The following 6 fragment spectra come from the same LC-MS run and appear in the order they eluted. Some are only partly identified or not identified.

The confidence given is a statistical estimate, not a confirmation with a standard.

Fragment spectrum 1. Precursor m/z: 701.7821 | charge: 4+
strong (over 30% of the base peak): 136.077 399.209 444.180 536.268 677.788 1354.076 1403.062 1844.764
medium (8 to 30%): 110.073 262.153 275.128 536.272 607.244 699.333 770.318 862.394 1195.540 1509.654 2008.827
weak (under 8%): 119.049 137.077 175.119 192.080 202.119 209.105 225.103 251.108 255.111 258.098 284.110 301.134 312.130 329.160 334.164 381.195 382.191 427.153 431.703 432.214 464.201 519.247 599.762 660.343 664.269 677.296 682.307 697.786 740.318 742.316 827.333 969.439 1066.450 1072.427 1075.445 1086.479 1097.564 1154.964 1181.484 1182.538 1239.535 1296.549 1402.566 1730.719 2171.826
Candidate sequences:
* DRGDYYGGS[Phospho]LDRGDYGDYYHHSR: very likely, 95%
Interpreted peaks: y1 (175.12) | y2 (262.15) | y3 (399.21) | y4 (536.27) | y5 (699.33) | y6 (862.39) | y6 2+ (431.70) | b3 (329.16) | b4 (444.18) | b5 (607.24) | b6 (770.32) | b7 (827.33) | y3-H2O (381.20) | y4-NH3 (519.25) | y5-NH3 (682.31) | b2-NH3 (255.11) | b3-NH3 (312.13) | b4-NH3 (427.15) | b10-H3PO4 (1066.45) | b11-H3PO4 (1181.48) | b14-H3PO4 (1509.65) | b17-H3PO4 (1844.76) | a6 (742.32) | p-H3PO4 4+ (677.30) | p 2+ (1402.57) | imm(H) (110.07) | imm(Y) (136.08)

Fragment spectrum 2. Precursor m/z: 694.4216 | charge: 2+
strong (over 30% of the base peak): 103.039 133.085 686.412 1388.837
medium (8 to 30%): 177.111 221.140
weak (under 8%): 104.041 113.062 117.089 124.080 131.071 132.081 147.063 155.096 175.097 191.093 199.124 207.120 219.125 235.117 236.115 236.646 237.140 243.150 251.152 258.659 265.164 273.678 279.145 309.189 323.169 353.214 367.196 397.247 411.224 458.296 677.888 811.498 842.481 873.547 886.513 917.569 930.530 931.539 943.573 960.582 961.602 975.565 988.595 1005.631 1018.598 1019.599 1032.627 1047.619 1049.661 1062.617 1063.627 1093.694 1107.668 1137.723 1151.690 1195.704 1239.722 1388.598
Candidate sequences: no confident match

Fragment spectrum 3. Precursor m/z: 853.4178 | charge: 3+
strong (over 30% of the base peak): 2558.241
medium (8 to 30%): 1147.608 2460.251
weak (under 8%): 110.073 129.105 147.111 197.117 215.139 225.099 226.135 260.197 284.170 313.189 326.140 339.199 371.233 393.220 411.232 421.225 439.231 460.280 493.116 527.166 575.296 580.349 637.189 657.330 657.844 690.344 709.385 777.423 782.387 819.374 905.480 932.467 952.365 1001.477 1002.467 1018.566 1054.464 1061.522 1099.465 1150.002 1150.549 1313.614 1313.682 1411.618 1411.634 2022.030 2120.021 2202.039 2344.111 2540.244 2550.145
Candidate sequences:
* ITSHPLQQLEPSKS[Phospho]IEDDAEIK: very likely, 95%
Interpreted peaks: y1 (147.11) | y2 (260.20) | y4 (460.28) | y5 (575.30) | y6 (690.34) | y7 (819.37) | y8 (932.47) | y9 (1099.47) | y12 (1411.63) | y18 (2120.02) | y20 (2344.11) | b2 (215.14) | b4 (439.23) | b7 (777.42) | b8 (905.48) | b9 (1018.57) | b10 (1147.61) | y3-H2O (371.23) | y9-H3PO4 (1001.48) | y12-H3PO4 2+ (657.33) | y18-H3PO4 (2022.03) | b4-H2O (421.23) | b12-H2O (1313.68) | b12-NH3 2+ (657.84) | a4 (411.23) | p (2558.24) | PSK internal (313.19) | PLQQL internal (580.35) | PLQQLE internal (709.39) | imm(H) (110.07)

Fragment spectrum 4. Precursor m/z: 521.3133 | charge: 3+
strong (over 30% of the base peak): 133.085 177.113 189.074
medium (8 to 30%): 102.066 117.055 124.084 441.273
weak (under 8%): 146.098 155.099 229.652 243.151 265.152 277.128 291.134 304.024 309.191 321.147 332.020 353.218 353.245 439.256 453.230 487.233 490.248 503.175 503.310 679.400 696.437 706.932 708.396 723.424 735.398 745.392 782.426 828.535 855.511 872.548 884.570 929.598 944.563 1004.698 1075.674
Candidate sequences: no reliable match

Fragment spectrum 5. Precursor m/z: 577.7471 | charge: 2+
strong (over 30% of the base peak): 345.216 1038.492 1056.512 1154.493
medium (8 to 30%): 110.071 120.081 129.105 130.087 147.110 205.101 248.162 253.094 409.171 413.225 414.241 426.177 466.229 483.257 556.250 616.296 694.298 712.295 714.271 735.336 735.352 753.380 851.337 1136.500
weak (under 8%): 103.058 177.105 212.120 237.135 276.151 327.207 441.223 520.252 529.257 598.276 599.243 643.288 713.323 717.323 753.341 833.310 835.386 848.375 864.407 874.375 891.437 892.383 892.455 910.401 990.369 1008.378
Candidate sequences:
* FGVHDSS[Phospho]PTK: near certain, 98%
Interpreted peaks: y1 (147.11) | y2 (248.16) | y3 (345.22) | y5 (599.24) | y6 (714.27) | y7 (851.34) | b2 (205.10) | b4 (441.22) | b5 (556.25) | b6 (643.29) | b9 (1008.38) | y1-NH3 (130.09) | y3-H2O (327.21) | y4-H3PO4 (414.24) | y6-H3PO4 (616.30) | y7-H3PO4 (753.34) | y7-H2O (833.31) | b7-H3PO4 (712.30) | b9-H3PO4 (910.40) | b9-H2O (990.37) | a2 (177.11) | p (1154.49) | imm(H) (110.07) | imm(F) (120.08)

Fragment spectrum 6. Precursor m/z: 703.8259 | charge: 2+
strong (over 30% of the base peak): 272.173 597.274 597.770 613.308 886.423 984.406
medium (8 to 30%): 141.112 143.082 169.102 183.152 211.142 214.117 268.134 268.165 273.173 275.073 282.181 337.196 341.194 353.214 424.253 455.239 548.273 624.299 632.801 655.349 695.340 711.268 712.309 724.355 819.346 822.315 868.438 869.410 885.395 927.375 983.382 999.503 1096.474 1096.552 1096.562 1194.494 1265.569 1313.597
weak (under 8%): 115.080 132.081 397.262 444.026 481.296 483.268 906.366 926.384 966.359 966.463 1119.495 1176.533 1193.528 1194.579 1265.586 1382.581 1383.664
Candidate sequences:
* AAAPLGSQGTNS[Phospho]PR: near certain, 99%
Interpreted peaks: y2 (272.17) | y8 (926.38) | y9 (983.38) | y10 (1096.47) | y11 (1193.53) | y11 2+ (597.27) | b2 (143.08) | b3 (214.12) | b5 (424.25) | y3-H3PO4 (341.19) | y4-H3PO4 (455.24) | y6-H3PO4 (613.31) | y7-NH3 (822.32) | y9-NH3 (966.36) | y11-H3PO4 2+ (548.27) | PLG internal (268.17) | APL internal (282.18)

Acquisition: The study asks how abscisic acid signalling through protein phosphorylation changes during after-ripening, when barley seed dormancy is lost. Phosphoproteomes of embryos from barley grains were compared. Conditions of this sample: organism: Hordeum vulgare; material: seed embryo; extract: phosphopeptide enrichment (HAMMOC). The digest was prepared with trypsin. These spectra were measured on TripleTOF 5600.